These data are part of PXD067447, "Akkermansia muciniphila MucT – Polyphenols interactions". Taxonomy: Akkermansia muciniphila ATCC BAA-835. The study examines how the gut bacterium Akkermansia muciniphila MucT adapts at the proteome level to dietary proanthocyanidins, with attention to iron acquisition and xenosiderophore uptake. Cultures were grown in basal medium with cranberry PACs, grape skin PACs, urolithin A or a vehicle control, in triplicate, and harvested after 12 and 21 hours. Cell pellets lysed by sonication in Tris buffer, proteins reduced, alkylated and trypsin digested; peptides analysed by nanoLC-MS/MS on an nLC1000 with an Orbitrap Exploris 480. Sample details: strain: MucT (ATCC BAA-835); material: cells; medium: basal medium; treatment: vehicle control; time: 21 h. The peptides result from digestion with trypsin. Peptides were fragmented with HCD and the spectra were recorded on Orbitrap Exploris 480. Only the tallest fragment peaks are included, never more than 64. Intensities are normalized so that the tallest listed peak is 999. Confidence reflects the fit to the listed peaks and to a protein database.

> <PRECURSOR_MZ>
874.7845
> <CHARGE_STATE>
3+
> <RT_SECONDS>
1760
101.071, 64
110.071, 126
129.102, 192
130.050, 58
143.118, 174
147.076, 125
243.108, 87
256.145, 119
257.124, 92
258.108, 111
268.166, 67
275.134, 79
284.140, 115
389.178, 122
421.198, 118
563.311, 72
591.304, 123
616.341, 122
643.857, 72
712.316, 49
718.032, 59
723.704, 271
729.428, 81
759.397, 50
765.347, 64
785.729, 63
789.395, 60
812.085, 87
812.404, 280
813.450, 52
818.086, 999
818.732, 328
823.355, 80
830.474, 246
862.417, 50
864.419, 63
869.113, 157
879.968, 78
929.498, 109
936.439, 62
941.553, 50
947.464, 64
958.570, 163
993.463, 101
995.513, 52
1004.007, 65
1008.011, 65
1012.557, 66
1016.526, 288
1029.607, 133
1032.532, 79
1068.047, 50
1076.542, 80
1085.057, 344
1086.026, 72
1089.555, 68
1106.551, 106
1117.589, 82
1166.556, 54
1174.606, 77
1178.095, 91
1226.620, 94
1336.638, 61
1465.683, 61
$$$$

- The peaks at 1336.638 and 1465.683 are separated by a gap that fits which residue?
  Subtraction gives 129.045, which matches the residue mass of glutamate (E) (129.043).

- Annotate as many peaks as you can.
  147.08: y1 +Q
275.13: y2 +Q
389.18: y3 +N
616.34: y5 +KV
729.43: y6 +L
830.47: y7 +T
958.57: y8 +K
1029.61: y9 +A
643.86: y11 2+ +EQ
879.97: y15 2+
929.50: y16 2+ +V
1016.53: y17 2+ +C(+71.04)
1085.06: y18 2+ +H
1178.10: y19 2+ +W
785.73: y19 3+
1226.62: y20 2+ +P
818.09: y20 3+
268.17: b3 +GLP
591.30: b5 +WH
765.35: b6 +C(+71.04)
864.42: b7 +V
993.46: b8 +E
1106.55: b9 +L
1336.64: b11 +TE
1465.68: b12 +E
947.46: b16 2+
1004.01: b17 2+ +L
1068.05: b18 2+ +K
1117.59: b19 2+ +V
1174.61: b20 2+ +N
130.05: y1-NH3
257.12: y2-H2O
258.11: y2-NH3
813.45: y7-NH3
1008.01: y17-NH3 2+
1076.54: y18-NH3 2+
143.12: a2
563.31: a5
869.11: p-NH3 3+
243.11: int(NQ)
256.15: int(PW-CO)
284.14: int(PW)
421.20: int(PWH)
823.36: int(PWHC(+71.04)VE)
101.07: immonium Q
110.07: immonium H

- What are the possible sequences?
  GLPWHC(+71.04)VELTEEQAKTLKVNQQ 90%